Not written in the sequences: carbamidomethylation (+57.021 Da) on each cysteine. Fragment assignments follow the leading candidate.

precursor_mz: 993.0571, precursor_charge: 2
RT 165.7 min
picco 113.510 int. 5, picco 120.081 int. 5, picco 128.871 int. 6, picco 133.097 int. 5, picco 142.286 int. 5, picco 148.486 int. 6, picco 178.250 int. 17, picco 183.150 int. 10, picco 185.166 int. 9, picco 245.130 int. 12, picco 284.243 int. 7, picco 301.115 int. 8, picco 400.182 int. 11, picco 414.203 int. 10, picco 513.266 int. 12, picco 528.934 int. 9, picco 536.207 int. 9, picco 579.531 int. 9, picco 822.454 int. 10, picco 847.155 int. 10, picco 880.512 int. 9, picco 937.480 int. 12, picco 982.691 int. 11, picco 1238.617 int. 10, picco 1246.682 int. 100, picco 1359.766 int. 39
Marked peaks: y8 at 822.454, y9 +D at 937.480, y12 +PVL at 1246.682, y13 +L at 1359.766, int GDQ at 301.115, int GDQV at 400.182
Match: IIGDQVLPVLDAALTAGYR
Estimated confidence: about even, 60%
Other possibilities: none

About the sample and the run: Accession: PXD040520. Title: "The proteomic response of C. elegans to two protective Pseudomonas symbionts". The sample was obtained from Caenorhabditis elegans. Sample details: material: whole body; genotype: wild type; treatment: Pseudomonas lurida MYb11; time: 12 h post L4 (young adult); medium: peptone-free medium plates. The enzyme used for digestion was trypsin. These are HCD spectra acquired on Orbitrap Fusion Lumos.